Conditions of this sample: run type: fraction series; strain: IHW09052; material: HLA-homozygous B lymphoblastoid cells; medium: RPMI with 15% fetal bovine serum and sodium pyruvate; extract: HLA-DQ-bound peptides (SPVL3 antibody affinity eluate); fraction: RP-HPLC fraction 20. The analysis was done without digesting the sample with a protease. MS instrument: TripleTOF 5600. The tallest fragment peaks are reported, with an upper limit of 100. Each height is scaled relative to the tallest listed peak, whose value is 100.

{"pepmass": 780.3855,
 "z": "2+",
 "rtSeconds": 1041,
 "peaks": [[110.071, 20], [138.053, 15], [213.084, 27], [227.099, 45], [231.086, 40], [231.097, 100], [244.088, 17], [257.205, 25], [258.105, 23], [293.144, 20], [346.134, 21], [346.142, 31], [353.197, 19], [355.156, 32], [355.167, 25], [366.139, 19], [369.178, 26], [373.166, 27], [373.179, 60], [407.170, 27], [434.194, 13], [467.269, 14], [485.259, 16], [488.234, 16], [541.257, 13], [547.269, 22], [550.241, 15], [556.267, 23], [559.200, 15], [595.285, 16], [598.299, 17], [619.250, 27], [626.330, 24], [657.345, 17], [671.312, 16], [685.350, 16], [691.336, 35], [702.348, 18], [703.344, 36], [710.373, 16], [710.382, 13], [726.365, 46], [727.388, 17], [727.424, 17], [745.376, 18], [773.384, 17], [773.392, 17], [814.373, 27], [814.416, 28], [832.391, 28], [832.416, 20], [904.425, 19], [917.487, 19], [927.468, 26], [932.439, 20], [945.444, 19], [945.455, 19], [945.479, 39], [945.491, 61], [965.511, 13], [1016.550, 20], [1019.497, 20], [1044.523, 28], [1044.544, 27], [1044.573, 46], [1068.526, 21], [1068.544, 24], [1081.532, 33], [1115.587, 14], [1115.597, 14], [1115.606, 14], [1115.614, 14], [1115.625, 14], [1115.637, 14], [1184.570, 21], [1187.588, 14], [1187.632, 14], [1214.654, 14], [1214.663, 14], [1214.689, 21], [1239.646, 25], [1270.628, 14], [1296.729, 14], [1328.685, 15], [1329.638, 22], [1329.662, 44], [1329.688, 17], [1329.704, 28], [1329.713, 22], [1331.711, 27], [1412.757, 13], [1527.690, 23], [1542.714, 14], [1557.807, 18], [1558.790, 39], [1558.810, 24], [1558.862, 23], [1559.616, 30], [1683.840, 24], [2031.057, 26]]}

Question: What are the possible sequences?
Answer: {"KPTMSSAEIVAVDPD": "99%"}

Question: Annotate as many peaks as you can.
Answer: 231.097 y2 +PD, 703.344 b7, 832.391 b8 +E, 945.479 b9 +I, 1044.544 b10 +V, 1115.587 b11 +A, 1214.654 b12 +V, 1329.662 b13 +D, 213.084 y2-H2O, 710.373 y7-H2O, 814.373 b8-H2O, 927.468 b9-H2O, 1016.550 a10

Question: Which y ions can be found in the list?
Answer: y2.